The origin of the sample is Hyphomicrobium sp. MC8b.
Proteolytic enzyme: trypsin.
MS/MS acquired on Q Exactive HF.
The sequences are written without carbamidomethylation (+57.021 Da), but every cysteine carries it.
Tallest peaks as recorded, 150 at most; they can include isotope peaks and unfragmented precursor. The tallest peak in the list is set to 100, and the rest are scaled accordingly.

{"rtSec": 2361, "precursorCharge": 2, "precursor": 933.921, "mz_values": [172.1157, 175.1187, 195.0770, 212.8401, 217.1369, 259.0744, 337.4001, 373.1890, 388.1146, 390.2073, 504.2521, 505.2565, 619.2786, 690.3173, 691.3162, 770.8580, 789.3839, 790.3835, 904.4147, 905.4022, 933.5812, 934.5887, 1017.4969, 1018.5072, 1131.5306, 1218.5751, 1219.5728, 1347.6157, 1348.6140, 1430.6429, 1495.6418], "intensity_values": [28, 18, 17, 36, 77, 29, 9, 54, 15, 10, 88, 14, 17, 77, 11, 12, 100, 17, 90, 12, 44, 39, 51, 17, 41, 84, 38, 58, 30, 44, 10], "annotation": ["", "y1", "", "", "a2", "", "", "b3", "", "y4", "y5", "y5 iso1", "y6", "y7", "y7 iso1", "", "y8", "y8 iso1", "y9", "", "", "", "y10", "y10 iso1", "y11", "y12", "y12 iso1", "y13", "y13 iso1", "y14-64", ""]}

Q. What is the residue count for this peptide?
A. 17 residues in total.

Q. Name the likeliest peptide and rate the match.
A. MIQM(ox)ESNLDVADNSGAR, probability 99%

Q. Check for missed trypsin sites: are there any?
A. Missed sites: 0.